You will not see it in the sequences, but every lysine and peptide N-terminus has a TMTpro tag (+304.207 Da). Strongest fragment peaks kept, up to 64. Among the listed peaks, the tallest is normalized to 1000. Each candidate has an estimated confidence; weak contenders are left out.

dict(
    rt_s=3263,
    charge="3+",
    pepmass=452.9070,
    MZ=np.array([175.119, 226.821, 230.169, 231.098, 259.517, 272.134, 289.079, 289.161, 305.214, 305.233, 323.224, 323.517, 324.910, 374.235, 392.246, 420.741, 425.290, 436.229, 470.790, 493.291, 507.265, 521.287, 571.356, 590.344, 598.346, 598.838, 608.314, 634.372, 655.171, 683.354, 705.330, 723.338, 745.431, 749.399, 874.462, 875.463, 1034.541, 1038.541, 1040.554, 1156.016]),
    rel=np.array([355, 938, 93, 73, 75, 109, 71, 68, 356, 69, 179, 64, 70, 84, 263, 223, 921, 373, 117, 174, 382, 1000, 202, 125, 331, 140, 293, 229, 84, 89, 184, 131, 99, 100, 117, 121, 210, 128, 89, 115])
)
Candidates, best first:
* SELDTAFNR: high, 99%
Precursor error: -1.0 ppm
Matched intensity: 45%
Cleavages seen: 8 of 8
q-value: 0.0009
Observed mass: 1355.699 Da
Peak identities: y1+ at 175.119; y2+ at 289.161; y3+ at 436.229; y4+ at 507.265; y5+ at 608.314; y6+ at 723.338; b1+ at 392.246; b2+ at 521.287; b3+ at 634.372; b4+ at 749.399; y2-NH3+ at 272.134; y6-H2O+ at 705.330; a2+ at 493.291; cleaved tag at 305.214

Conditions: Proteins were subjected to digestion with trypsin. The experiment used Orbitrap Fusion Lumos as its mass spectrometer.